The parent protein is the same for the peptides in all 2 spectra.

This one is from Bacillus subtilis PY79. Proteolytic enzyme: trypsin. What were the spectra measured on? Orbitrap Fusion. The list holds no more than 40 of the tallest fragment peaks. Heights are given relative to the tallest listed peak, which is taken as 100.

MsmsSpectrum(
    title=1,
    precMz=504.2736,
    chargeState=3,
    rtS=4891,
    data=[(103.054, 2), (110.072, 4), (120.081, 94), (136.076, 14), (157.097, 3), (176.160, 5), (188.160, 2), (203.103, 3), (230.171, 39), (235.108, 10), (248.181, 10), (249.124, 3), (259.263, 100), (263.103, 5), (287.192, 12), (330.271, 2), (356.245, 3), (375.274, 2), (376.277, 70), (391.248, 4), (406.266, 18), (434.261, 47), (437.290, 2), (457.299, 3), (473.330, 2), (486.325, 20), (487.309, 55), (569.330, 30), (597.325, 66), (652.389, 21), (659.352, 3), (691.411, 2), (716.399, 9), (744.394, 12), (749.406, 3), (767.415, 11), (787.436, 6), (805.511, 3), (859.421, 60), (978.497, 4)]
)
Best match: (tmt)-GFYFDFEK(tmt) (confidence 0.90)
Peak annotations:
m/z 376.277: y1 +K(tmt)
m/z 652.389: y3 +FE
m/z 767.415: y4 +D
m/z 287.192: b1 +(tmt)-G
m/z 434.261: b2 +F
m/z 597.325: b3 +Y
m/z 744.394: b4 +F
m/z 859.421: b5 +D
m/z 487.309: y2-H2O
m/z 749.406: y4-H2O
m/z 406.266: a2
m/z 569.330: a3
m/z 716.399: a4
m/z 235.108: FD-CO internal
m/z 263.103: FD internal
m/z 120.081: immonium F
m/z 136.076: immonium Y
m/z 230.171: cleaved tag

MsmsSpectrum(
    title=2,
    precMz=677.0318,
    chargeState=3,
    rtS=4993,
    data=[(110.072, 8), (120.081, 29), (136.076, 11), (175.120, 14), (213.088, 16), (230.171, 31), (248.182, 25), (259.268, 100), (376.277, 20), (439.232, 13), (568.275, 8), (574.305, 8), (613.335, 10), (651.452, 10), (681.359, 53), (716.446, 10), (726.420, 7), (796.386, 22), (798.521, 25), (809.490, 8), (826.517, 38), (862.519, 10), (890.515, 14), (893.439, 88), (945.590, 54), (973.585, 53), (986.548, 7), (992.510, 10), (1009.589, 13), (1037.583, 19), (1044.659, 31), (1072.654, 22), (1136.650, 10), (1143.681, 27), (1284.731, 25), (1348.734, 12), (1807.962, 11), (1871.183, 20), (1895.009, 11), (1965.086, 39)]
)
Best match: (tmt)-RPM(ox)LFFVPDIETYR (confidence 0.95)
Peak annotations:
m/z 175.120: y1 +R
m/z 439.232: y3 +TY
m/z 568.275: y4 +E
m/z 681.359: y5 +I
m/z 796.386: y6 +D
m/z 893.439: y7 +P
m/z 992.510: y8 +V
m/z 890.515: b5
m/z 1037.583: b6 +F
m/z 1136.650: b7 +V
m/z 1348.734: b9 +PD
m/z 613.335: b3-NH3
m/z 726.420: b4-NH3
m/z 826.517: b5-CH4SO
m/z 973.585: b6-CH4SO
m/z 1072.654: b7-CH4SO
m/z 1284.731: b9-CH4SO
m/z 862.519: a5
m/z 1009.589: a6
m/z 120.081: immonium F
m/z 136.076: immonium Y
m/z 230.171: cleaved tag

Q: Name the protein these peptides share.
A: Teichoic acid poly(glycerol phosphate) polymerase (tagF, P13485).

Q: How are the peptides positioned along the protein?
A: RPMLFFVPDIETYR (663-676), GFYFDFEK (681-688).

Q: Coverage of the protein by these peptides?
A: 3%, that is 22 of 746 residues.